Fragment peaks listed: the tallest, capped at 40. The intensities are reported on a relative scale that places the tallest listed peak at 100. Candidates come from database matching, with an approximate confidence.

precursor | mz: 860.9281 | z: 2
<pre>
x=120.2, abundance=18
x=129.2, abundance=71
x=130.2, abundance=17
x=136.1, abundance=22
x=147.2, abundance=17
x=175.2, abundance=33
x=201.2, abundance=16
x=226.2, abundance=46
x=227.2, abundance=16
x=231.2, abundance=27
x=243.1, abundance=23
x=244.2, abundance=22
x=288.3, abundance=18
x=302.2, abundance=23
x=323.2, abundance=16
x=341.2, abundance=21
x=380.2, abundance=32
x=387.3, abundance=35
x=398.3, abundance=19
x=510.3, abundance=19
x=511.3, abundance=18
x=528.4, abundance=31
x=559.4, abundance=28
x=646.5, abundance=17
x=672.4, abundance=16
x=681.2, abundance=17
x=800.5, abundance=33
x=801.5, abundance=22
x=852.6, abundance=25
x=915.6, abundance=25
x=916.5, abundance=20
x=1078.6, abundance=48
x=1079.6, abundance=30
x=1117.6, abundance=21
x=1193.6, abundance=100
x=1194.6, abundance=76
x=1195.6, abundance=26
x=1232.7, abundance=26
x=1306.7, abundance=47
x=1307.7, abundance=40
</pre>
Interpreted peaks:
* 175.2 = y1
* 288.3 = y2
* 387.3 = y3
* 559.4 = y5
* 672.4 = y6
* 800.5 = y7
* 915.6 = y8
* 1078.6 = y9
* 1193.6 = y10
* 1306.7 = y11
* 528.4 = b5
* 398.3 = b4-NH3
* 510.3 = b5-H2O
* 136.1 = immonium Y
* 801.5 = y7 isotope
* 1079.6 = y9 isotope
* 1194.6 = y10 isotope
* 1307.7 = y11 isotope
Proposed peptides:
1. GDNKIDYDQIGDVLR	secure
Modifications: none | Molecular formula: C73H117N21O27 | Share of listed intensity explained: 55% | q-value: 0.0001 | Protein match: EF-hand domain-containing protein (A0A913YBM6) | Organism: Exaiptasia diaphana | Precursor neutral mass: 1719.842 Da

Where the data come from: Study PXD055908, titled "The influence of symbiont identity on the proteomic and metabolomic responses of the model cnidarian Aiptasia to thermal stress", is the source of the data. The material is from Exaiptasia diaphana. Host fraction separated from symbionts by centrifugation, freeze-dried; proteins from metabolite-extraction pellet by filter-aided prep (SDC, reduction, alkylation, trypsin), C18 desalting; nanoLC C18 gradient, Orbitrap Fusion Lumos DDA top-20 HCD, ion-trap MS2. Sample conditions: material: host tissue fraction (symbionts removed). Proteolytic enzyme: trypsin. The fragmentation method was HCD, and the measurements were made on Orbitrap Fusion Lumos. Expect fragment mass errors of up to 0.5 m/z.